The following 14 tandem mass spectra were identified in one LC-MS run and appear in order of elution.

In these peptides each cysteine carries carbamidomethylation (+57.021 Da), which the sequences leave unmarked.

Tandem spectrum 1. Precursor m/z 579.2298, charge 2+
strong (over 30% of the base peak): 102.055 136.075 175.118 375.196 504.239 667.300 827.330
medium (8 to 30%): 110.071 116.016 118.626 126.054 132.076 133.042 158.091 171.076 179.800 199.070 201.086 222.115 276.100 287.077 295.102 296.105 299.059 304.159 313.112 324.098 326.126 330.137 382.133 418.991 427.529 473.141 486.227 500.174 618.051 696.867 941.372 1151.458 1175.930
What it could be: {"ESNCYEAER": 0.99}
Modified residues: only the fixed ones | Elemental formula: C45H68N14O20S | Mass error: -0.4 ppm | Neutral mass: 1156.445 Da
Peak assignments: {"175.12": "y1 +R", "304.16": "y2 +E", "375.20": "y3 +A", "504.24": "y4 +E", "667.30": "y5 +Y", "827.33": "y6 +C", "941.37": "y7 +N", "158.09": "y1-NH3", "486.23": "y4-H2O", "199.07": "b2-H2O", "313.11": "b3-H2O", "473.14": "b4-H2O", "102.06": "a1", "201.09": "int. EA", "296.11": "int. CY-CO", "324.10": "int. CY", "133.04": "imm(C(cam))", "136.08": "imm(Y)"}

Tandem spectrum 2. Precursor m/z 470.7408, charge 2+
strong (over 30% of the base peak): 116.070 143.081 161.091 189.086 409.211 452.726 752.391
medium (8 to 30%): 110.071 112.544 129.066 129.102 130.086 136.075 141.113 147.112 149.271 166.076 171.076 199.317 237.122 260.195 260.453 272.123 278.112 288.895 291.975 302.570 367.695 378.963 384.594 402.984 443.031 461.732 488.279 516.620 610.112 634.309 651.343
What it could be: {"STTYNNLK": 0.99}
Modified residues: none | Elemental formula: C40H65N11O15 | Mass error: +0.9 ppm | Neutral mass: 939.467 Da
Peak assignments: {"147.11": "y1 +K", "260.20": "y2 +L", "488.28": "y4 +NN", "651.34": "y5 +Y", "752.39": "y6 +T", "189.09": "b2 +ST", "129.10": "y1-H2O", "130.09": "y1-NH3", "367.70": "y6-H2O^2", "171.08": "b2-H2O", "272.12": "b3-H2O", "161.09": "a2", "461.73": "parent-H2O^2", "278.11": "int. YN", "136.08": "imm(Y)"}

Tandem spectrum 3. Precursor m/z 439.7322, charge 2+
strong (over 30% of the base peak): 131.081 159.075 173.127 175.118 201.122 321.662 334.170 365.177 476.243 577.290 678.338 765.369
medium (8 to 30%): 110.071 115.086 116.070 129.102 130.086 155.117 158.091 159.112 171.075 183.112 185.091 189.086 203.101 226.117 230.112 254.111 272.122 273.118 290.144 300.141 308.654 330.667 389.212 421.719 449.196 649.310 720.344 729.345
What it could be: {"LSTTSVDR": 0.99}
Modified residues: none | Elemental formula: C35H63N11O15 | Mass error: -0.8 ppm | Neutral mass: 877.450 Da
Peak assignments: {"175.12": "y1 +R", "290.14": "y2 +D", "389.21": "y3 +V", "476.24": "y4 +S", "577.29": "y5 +T", "678.34": "y6 +T", "765.37": "y7 +S", "201.12": "b2 +LS", "158.09": "y1-NH3", "273.12": "y2-NH3", "230.11": "y4-NH3^2", "330.67": "y6-H2O^2", "183.11": "b2-H2O", "173.13": "a2", "171.08": "int. ST-H2O", "185.09": "int. TT-H2O", "189.09": "int. ST", "203.10": "int. TT"}

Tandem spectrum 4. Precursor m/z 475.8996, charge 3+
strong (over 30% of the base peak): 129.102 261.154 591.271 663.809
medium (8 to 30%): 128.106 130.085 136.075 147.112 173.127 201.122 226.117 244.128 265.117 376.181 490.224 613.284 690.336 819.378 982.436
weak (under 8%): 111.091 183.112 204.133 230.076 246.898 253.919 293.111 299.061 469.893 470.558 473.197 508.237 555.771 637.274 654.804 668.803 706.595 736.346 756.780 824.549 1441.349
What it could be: {"VTDKYEVTNDGGK": 0.99}
Modified residues: none | Elemental formula: C60H96N16O24 | Mass error: -1.0 ppm | Neutral mass: 1424.677 Da
Peak assignments: {"147.11": "y1 +K", "204.13": "y2 +G", "261.15": "y3 +G", "376.18": "y4 +D", "490.22": "y5 +N", "591.27": "y6 +T", "690.34": "y7 +V", "819.38": "y8 +E", "982.44": "y9 +Y", "555.77": "y10^2 +K", "613.28": "y11^2 +D", "663.81": "y12^2 +T", "201.12": "b2 +VT", "736.35": "b6", "129.10": "y1-H2O", "130.09": "y1-NH3", "244.13": "y3-NH3", "473.20": "y5-NH3", "654.80": "y12-H2O^2", "183.11": "b2-H2O", "173.13": "a2", "469.89": "parent-H2O^3", "230.08": "int. ND", "265.12": "int. YE-CO", "293.11": "int. YE", "508.24": "int. TDKY", "136.08": "imm(Y)"}

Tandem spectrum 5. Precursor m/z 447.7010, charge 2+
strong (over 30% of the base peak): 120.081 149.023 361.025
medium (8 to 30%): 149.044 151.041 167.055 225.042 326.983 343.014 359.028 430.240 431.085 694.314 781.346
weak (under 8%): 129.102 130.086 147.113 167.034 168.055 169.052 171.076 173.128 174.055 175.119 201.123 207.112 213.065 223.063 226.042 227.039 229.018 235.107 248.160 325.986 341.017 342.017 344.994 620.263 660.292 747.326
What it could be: {"FSDDPASR": 0.90}
Modified residues: none | Elemental formula: C37H55N11O15 | Mass error: -0.5 ppm | Neutral mass: 893.387 Da
Peak assignments: {"175.12": "y1 +R", "430.24": "y4 +PAS", "660.29": "y6 +DD", "747.33": "y7 +S", "235.11": "b2 +FS", "207.11": "a2", "120.08": "imm(F)"}

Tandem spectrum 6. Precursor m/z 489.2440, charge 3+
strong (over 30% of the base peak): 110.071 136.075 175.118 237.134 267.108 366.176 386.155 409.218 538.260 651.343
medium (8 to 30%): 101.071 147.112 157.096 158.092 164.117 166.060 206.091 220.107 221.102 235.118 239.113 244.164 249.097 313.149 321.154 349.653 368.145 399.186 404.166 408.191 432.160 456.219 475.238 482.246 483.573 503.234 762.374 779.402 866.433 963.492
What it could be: {"VHEHPSQIEAYR": 0.99}
Modified residues: none | Elemental formula: C64H96N20O20 | Mass error: -0.5 ppm | Neutral mass: 1464.710 Da
Peak assignments: {"175.12": "y1 +R", "409.22": "y3 +AY", "538.26": "y4 +E", "651.34": "y5 +I", "779.40": "y6 +Q", "866.43": "y7 +S", "963.49": "y8 +P", "482.25": "y8^2", "237.13": "b2 +VH", "366.18": "b3 +E", "503.23": "b4 +H", "408.19": "b7^2 +PSQ", "158.09": "y1-NH3", "321.15": "y2-NH3", "762.37": "y6-NH3", "399.19": "b7-H2O^2", "456.22": "b8-NH3^2", "475.24": "a4", "235.12": "int. HP", "239.11": "int. HE-CO", "249.10": "int. HE-H2O", "267.11": "int. HE", "313.15": "int. PSQ", "386.16": "int. HEH-H2O", "404.17": "int. HEH", "101.07": "imm(Q)", "110.07": "imm(H)", "136.08": "imm(Y)"}

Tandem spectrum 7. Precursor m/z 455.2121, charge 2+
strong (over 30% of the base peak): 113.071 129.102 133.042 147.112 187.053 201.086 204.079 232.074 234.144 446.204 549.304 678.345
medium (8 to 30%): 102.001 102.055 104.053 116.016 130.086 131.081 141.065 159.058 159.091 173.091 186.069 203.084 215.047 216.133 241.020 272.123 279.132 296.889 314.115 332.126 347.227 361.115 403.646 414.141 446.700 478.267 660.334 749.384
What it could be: {"CAEAMLSK": 0.99}
Modified residues: only the fixed ones | Elemental formula: C36H64N10O13S2 | Mass error: +0.1 ppm | Neutral mass: 908.410 Da
Peak assignments: {"147.11": "y1 +K", "234.14": "y2 +S", "347.23": "y3 +L", "478.27": "y4 +M", "549.30": "y5 +A", "678.35": "y6 +E", "749.38": "y7 +A", "232.07": "b2 +CA", "361.12": "b3 +E", "129.10": "y1-H2O", "130.09": "y1-NH3", "216.13": "y2-H2O", "660.33": "y6-H2O", "414.14": "b4-H2O", "133.04": "a1", "204.08": "a2", "446.20": "parent-H2O^2", "446.70": "parent-NH3^2", "173.09": "int. AE-CO", "201.09": "int. AE", "203.08": "int. AM", "272.12": "int. AEA", "314.12": "int. EAM-H2O", "332.13": "int. EAM", "102.06": "imm(E)", "104.05": "imm(M)"}

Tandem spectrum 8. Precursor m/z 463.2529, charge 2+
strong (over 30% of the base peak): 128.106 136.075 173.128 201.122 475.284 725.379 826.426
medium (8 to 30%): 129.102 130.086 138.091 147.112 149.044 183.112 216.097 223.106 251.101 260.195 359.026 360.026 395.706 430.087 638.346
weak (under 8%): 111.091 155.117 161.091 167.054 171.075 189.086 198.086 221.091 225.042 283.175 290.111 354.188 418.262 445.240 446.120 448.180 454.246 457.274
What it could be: {"VTSYGGTLK": 0.99}
Modified residues: none | Elemental formula: C41H68N10O14 | Mass error: -0.4 ppm | Neutral mass: 924.491 Da
Peak assignments: {"147.11": "y1 +K", "260.20": "y2 +L", "418.26": "y4 +GT", "475.28": "y5 +G", "638.35": "y6 +Y", "725.38": "y7 +S", "826.43": "y8 +T", "201.12": "b2 +VT", "129.10": "y1-H2O", "130.09": "y1-NH3", "457.27": "y5-H2O", "354.19": "y7-H2O^2", "183.11": "b2-H2O", "173.13": "a2", "454.25": "parent-H2O^2", "161.09": "int. TS-CO", "171.08": "int. TS-H2O", "189.09": "int. TS", "198.09": "int. GGT-H2O", "216.10": "int. GGT", "221.09": "int. YG", "223.11": "int. SY-CO", "251.10": "int. SY", "136.08": "imm(Y)"}

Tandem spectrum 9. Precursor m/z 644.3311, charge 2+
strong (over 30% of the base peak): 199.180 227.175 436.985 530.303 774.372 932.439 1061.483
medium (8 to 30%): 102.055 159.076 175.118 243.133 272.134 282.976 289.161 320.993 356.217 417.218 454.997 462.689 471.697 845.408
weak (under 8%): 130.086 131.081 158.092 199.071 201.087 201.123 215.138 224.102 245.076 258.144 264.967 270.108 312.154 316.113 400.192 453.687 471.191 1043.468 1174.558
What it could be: {"ILESAEDIQNR": 0.99}
Modified residues: none | Elemental formula: C53H90N16O21 | Mass error: +0.8 ppm | Neutral mass: 1286.648 Da
Peak assignments: {"175.12": "y1 +R", "289.16": "y2 +N", "417.22": "y3 +Q", "530.30": "y4 +I", "774.37": "y6 +ED", "845.41": "y7 +A", "932.44": "y8 +S", "1061.48": "y9 +E", "1174.56": "y10 +L", "227.18": "b2 +IL", "356.22": "b3 +E", "158.09": "y1-NH3", "272.13": "y2-NH3", "400.19": "y3-NH3", "1043.47": "y9-H2O", "199.18": "a2", "131.08": "int. SA-CO", "159.08": "int. SA", "201.09": "int. AE", "215.14": "int. LE-CO", "243.13": "int. LE", "245.08": "int. ED", "316.11": "int. AED", "102.06": "imm(E)"}

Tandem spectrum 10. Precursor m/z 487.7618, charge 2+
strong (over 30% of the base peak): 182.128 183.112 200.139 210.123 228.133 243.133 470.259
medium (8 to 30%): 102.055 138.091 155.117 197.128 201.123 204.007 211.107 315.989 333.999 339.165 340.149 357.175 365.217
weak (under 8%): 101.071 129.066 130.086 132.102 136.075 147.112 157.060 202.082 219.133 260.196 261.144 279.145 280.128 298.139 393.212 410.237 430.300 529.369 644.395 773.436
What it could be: {"SNEDVGLLK": 0.90}
Modified residues: none | Elemental formula: C41H71N11O16 | Mass error: +1.0 ppm | Neutral mass: 973.509 Da
Peak assignments: {"147.11": "y1 +K", "260.20": "y2 +L", "430.30": "y4 +GL", "529.37": "y5 +V", "644.40": "y6 +D", "773.44": "y7 +E", "202.08": "b2 +SN", "130.09": "y1-NH3", "102.06": "imm(E)"}

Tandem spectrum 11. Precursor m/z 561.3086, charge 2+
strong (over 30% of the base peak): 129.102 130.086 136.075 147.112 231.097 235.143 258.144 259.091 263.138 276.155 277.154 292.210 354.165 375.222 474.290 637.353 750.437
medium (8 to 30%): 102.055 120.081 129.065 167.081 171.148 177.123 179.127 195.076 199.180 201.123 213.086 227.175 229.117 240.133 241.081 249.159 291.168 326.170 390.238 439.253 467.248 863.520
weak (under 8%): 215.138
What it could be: {"EELLYVVEK": 0.99}
Modified residues: none | Elemental formula: C52H84N10O17 | Mass error: +0.9 ppm | Neutral mass: 1120.603 Da
Peak assignments: {"147.11": "y1 +K", "276.16": "y2 +E", "375.22": "y3 +V", "474.29": "y4 +V", "637.35": "y5 +Y", "750.44": "y6 +L", "863.52": "y7 +L", "259.09": "b2 +EE", "129.10": "y1-H2O", "130.09": "y1-NH3", "258.14": "y2-H2O", "241.08": "b2-H2O", "354.17": "b3-H2O", "467.25": "b4-H2O", "102.06": "a1", "231.10": "a2", "199.18": "int. LL-CO", "201.12": "int. VE-CO", "227.18": "int. LL", "229.12": "int. VE", "235.14": "int. YV-CO", "249.16": "int. LY-CO", "263.14": "int. YV", "277.15": "int. LY", "390.24": "int. LLY", "136.08": "imm(Y)"}

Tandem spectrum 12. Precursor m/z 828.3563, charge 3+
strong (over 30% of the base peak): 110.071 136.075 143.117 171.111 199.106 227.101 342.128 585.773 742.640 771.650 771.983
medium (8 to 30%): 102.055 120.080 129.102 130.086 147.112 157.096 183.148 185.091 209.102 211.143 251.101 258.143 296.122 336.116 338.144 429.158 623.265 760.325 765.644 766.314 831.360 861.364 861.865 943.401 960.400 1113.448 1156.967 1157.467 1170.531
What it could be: {"VASPEDYGDYTDPLEAHEESMK": 0.90}
Modified residues: none | Elemental formula: C106H155N25O42S | Mass error: -0.5 ppm | Neutral mass: 2482.047 Da
Peak assignments: {"147.11": "y1 +K", "623.27": "y5", "760.33": "y6 +H", "831.36": "y7 +A", "960.40": "y8 +E", "1170.53": "y10 +PL", "585.77": "y10^2", "861.36": "y15^2", "1113.45": "y19^2", "742.64": "y19^3", "1156.97": "y20^2 +S", "771.65": "y20^3", "171.11": "b2 +VA", "258.14": "b3 +S", "129.10": "y1-H2O", "130.09": "y1-NH3", "143.12": "a2", "157.10": "int. SP-CO", "183.15": "int. PL-CO", "185.09": "int. SP", "199.11": "int. PE-CO", "209.10": "int. AH", "211.14": "int. PL", "227.10": "int. PE", "336.12": "int. DYG", "338.14": "int. EAH", "342.13": "int. PED", "429.16": "int. SPED", "102.06": "imm(E)", "110.07": "imm(H)", "136.08": "imm(Y)", "771.98": "y20^3 M+1", "1157.47": "y20^2 M+1"}

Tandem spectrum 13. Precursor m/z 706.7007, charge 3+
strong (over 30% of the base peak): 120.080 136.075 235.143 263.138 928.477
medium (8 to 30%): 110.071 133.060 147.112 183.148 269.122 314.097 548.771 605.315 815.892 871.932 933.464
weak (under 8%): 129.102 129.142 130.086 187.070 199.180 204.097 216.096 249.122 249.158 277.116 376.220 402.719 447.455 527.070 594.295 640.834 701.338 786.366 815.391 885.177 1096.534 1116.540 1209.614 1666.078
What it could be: {"VYLIGTAHFSPDSQQDVLK": 0.90}
Modified residues: none | Elemental formula: C96H148N24O30 | Mass error: +0.4 ppm | Neutral mass: 2117.080 Da
Peak assignments: {"147.11": "y1 +K", "1116.54": "y10", "815.39": "y15^2", "871.93": "y16^2 +I", "928.48": "y17^2 +L", "263.14": "b2 +VY", "376.22": "b3 +L", "129.10": "y1-H2O", "130.09": "y1-NH3", "235.14": "a2", "216.10": "int. SQ", "110.07": "imm(H)", "120.08": "imm(F)", "136.08": "imm(Y)"}

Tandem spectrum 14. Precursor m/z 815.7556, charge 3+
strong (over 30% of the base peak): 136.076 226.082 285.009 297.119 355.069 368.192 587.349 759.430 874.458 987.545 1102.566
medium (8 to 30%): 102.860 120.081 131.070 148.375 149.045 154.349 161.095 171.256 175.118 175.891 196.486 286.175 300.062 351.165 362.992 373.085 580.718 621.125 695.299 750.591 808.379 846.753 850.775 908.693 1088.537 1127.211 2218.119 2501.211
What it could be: {"(pyro)-QNAVTDTLAALVYDIDATAEVLR": 0.90}
Modified residues: cyclisation to pyroglutamate on the N-terminus | Elemental formula: C107H173N27O38 | Mass error: +0.6 ppm | Neutral mass: 2444.245 Da
Peak assignments: {"175.12": "y1 +R", "587.35": "y5", "759.43": "y7 +AT", "874.46": "y8 +D", "987.55": "y9 +I", "1102.57": "y10 +D", "226.08": "b2 +(pyro)-QN", "297.12": "b3 +A", "695.30": "b7-H2O", "808.38": "b8-H2O", "286.18": "int. TLA", "136.08": "imm(Y)"}

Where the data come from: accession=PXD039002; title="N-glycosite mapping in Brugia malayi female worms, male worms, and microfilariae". The sample was sourced from Brugia malayi. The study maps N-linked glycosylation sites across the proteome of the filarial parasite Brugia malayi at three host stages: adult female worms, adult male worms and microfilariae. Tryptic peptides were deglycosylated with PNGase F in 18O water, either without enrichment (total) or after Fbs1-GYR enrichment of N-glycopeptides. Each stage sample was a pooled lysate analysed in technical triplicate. Sample conditions: material: whole worms; time: adult female; treatment: PNGase F deglycosylation in 18O water; extract: total tryptic peptides (no enrichment). The protease here was trypsin. MS instrument: Q Exactive | fragmentation: HCD.